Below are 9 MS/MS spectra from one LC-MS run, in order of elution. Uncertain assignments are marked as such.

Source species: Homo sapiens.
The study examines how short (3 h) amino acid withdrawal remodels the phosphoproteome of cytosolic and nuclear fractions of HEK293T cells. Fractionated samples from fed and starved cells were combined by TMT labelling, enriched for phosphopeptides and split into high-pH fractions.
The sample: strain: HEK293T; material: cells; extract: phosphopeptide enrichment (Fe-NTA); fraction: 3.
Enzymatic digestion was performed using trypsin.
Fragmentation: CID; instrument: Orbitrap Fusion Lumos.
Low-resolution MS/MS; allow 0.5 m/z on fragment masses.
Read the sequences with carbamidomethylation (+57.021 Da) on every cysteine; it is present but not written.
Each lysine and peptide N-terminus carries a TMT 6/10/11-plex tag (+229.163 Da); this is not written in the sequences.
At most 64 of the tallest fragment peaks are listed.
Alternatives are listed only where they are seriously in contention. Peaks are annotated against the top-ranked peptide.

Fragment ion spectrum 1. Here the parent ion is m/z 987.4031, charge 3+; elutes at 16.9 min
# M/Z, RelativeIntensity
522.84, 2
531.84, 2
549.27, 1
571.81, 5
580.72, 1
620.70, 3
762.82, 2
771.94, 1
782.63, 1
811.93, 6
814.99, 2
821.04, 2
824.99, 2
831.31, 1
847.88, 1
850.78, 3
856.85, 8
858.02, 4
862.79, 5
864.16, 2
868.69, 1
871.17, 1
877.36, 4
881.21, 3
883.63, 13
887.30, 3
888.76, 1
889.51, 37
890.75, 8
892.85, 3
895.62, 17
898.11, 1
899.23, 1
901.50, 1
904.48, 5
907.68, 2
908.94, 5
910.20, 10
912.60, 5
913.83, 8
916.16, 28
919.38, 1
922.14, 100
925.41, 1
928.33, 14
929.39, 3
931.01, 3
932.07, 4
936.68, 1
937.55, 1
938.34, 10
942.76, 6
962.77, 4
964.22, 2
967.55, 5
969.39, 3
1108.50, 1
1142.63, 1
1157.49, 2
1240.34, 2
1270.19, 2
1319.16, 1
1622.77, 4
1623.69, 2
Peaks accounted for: no assignments
Likeliest peptide: not identified

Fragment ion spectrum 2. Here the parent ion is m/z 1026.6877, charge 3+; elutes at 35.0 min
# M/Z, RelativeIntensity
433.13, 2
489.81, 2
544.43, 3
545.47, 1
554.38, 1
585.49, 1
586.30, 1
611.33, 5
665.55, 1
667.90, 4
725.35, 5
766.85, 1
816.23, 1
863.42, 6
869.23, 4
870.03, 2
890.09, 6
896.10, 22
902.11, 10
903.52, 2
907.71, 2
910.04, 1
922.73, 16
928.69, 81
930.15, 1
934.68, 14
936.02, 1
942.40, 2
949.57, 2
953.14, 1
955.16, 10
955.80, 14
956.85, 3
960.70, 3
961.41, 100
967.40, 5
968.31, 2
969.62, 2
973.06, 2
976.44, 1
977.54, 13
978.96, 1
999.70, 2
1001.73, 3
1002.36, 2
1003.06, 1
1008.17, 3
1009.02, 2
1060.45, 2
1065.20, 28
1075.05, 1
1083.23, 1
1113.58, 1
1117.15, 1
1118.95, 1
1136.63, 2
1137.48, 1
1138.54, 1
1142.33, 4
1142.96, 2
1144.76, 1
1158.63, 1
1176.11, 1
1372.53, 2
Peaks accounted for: no assignments
Likeliest peptide: unknown

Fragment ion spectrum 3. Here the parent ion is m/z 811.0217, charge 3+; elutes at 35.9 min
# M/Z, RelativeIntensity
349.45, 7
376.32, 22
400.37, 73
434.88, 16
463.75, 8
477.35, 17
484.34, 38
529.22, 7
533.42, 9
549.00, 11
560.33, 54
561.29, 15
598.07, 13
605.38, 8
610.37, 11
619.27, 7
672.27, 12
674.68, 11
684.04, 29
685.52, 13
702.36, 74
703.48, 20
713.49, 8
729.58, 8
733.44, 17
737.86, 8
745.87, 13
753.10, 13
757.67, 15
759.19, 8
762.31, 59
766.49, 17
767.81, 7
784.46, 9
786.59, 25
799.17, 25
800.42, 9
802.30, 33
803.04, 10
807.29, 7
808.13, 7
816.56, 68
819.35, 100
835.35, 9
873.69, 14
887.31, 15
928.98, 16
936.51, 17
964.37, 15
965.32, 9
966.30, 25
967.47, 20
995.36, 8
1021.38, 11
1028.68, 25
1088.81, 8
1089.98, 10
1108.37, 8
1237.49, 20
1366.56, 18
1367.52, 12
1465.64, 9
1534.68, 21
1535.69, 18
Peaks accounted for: no assignments
Likeliest peptide: unassigned

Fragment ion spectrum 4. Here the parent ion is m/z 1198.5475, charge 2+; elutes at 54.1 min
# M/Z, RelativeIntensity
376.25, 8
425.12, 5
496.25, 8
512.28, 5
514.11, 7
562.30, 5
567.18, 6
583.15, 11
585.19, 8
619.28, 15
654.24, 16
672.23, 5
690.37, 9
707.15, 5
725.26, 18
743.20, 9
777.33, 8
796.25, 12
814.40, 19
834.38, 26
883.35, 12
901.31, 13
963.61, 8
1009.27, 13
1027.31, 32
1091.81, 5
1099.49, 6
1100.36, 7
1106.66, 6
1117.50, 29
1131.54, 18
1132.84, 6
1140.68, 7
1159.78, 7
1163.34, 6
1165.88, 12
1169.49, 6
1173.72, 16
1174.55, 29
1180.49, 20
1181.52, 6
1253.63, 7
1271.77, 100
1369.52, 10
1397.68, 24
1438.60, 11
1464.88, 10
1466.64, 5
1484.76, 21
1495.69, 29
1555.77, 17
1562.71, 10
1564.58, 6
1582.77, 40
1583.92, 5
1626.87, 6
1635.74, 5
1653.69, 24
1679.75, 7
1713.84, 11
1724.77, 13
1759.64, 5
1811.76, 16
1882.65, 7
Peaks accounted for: no assignments
Likeliest peptide: unassigned

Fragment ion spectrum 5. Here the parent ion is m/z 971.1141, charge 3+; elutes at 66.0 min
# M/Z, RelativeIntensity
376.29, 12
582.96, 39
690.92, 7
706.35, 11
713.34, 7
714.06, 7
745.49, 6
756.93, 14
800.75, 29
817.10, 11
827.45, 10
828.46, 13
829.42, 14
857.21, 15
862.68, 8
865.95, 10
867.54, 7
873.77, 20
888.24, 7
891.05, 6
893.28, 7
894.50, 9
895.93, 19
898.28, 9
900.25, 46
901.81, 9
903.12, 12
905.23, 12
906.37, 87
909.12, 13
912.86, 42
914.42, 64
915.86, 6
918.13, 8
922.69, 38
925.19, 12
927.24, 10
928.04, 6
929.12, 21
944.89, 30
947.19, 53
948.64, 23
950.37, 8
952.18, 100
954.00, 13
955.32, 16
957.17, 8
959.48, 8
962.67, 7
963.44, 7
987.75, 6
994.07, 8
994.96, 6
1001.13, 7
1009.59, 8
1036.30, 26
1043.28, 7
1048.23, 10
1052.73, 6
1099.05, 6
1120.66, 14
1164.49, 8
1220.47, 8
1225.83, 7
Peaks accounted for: no assignments
Likeliest peptide: no confident match

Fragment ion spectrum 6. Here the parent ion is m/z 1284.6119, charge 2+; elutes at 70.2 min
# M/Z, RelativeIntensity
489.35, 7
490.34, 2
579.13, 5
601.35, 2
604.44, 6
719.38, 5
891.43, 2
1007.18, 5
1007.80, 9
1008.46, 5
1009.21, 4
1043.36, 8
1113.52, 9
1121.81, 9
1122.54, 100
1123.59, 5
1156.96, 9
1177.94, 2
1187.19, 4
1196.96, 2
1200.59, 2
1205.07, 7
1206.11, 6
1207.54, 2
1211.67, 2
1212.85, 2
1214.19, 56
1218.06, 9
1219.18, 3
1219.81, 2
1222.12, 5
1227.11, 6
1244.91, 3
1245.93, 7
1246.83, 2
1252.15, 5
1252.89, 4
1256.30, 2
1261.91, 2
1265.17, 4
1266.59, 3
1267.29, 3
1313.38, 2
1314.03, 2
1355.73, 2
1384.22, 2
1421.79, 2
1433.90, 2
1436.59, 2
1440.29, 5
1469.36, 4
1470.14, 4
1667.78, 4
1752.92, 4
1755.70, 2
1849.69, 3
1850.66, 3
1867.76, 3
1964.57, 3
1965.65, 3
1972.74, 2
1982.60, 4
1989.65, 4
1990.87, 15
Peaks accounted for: no assignments
Likeliest peptide: no confident match

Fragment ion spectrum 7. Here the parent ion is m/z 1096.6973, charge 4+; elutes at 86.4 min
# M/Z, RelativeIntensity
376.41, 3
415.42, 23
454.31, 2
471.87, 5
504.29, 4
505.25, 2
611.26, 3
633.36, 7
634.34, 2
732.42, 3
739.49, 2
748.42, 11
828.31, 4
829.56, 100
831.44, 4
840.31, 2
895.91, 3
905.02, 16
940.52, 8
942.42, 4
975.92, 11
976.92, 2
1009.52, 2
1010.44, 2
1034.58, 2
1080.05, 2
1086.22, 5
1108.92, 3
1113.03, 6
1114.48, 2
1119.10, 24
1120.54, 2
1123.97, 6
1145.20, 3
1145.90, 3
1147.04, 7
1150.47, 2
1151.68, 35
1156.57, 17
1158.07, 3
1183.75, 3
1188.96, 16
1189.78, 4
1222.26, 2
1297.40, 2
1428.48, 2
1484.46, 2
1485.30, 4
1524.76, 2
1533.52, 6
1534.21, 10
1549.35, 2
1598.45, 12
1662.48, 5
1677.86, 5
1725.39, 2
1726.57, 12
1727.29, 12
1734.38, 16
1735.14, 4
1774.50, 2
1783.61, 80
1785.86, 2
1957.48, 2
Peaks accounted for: no assignments
Likeliest peptide: unknown

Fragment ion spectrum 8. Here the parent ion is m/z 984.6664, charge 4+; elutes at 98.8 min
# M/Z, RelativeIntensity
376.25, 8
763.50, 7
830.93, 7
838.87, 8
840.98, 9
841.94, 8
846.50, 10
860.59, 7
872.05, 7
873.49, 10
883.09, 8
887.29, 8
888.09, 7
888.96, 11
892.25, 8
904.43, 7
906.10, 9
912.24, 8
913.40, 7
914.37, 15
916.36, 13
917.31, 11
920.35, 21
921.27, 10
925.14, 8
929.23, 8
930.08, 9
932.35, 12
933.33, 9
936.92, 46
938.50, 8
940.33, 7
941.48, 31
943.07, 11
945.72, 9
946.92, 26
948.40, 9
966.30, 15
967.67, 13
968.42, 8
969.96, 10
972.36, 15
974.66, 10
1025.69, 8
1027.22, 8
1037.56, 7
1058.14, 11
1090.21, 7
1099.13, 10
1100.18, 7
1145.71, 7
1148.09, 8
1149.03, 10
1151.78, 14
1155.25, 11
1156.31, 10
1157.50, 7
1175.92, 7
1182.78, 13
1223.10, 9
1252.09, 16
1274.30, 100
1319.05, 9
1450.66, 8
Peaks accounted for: no assignments
Likeliest peptide: unidentified

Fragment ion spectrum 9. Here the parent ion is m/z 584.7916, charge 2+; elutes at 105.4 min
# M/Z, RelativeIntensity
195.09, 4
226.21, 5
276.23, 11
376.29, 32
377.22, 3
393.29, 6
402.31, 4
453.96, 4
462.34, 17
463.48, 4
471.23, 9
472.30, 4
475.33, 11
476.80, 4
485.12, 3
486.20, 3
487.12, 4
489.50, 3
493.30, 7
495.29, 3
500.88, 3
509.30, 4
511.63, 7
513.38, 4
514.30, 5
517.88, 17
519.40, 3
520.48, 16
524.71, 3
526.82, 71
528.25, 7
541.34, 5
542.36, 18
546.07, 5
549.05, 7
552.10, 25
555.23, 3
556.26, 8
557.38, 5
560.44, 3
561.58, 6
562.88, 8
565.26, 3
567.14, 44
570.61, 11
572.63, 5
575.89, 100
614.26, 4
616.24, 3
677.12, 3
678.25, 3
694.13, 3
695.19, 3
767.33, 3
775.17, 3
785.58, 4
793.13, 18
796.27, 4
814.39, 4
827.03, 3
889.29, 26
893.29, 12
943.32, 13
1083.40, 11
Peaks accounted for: no assignments
Likeliest peptide: no confident match